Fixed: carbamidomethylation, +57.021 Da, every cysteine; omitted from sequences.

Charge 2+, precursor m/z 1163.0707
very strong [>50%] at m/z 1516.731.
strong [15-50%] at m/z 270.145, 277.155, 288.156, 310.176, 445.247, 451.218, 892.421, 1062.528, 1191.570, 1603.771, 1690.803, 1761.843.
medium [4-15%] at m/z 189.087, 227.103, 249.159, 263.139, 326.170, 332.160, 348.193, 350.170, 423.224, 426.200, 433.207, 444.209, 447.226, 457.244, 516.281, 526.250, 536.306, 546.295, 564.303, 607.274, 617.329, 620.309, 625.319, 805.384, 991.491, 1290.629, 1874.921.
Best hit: TSVYLASSPEVEAVSGQYFYK (confident)
Modifications: none; Mass error: +2.4 ppm; Share of listed intensity explained: 91%; Backbone bonds with an ion: 16 of 20; Observed mass: 2324.127 Da
Peak identities:
- b(2), 189.087
- int. PE, 227.103
- int. YL-CO, 249.159
- int. VY, 263.139
- b(3)-H2O, 270.145
- int. YL, 277.155
- b(3), 288.156
- y(2), 310.176
- int. PEV, 326.170
- int. SVY-H2O, 332.160
- int. YLA, 348.193
- int. SVY, 350.170
- a(4), 423.224
- b(4)-H2O, 433.207
- b(4), 451.218
- y(3), 457.244
- int. PEVEA, 526.250
- a(5), 536.306
- b(5)-H2O, 546.295
- b(5), 564.303
- b(6)-H2O, 617.329
- y(4), 620.309
- int. PEVEAV, 625.319
- y(6), 805.384
- y(7), 892.421
- y(8), 991.491
- y(9), 1062.528
- y(10), 1191.570
- y(11), 1290.629
- y(13), 1516.731
- y(14), 1603.771
- y(15), 1690.803
- y(16), 1761.843
- y(17), 1874.921

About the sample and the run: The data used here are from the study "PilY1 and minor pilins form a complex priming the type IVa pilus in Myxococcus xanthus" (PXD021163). The sample material stems from Myxococcus xanthus DK 1622. The sample: strain: DK1622 derivative. Enzyme used for proteolysis: trypsin. Tandem mass spectra were obtained on Q Exactive.